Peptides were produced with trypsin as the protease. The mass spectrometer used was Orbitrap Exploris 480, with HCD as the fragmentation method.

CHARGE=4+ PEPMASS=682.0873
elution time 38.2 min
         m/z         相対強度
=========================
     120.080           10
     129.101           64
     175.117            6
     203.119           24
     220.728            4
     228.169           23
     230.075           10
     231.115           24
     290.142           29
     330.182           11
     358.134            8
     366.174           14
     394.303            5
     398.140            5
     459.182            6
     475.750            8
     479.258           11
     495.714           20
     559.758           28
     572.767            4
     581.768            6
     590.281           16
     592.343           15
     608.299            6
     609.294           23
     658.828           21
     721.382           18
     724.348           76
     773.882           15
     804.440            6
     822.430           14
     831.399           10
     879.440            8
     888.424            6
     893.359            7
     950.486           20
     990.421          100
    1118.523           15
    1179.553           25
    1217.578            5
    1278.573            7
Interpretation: IDHLLETGANDVMVVKPC[Carbamidomethyl]AGSLDDR
P(correct): 99%
Modifications: carbamidomethylation on C18 | Formula: C114H189N33O40S2 | Monoisotopic mass: 2724.3211 Da | Intensity explained: 84% | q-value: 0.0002
Interpreted peaks: 175.12 y1; 203.12 int(VM-CO); 228.17 int(VK); 230.08 int(ND); 231.12 int(VM); 290.14 y2; 330.18 int(VMV); 358.13 int(GAND); 366.17 b3; 475.75 b9++; 479.26 b4; 495.71 y9++; 559.76 y10++; 581.77 b11-NH3++; 590.28 b11++; 592.34 b5; 609.29 y11++; 658.83 y12++; 721.38 b6; 724.35 y13++; 773.88 y14++; 822.43 b7; 831.40 y15++; 879.44 b8; 888.42 y16++; 893.36 y8; 950.49 b9; 990.42 y9; 1118.52 y10; 1179.55 b11; 1217.58 y11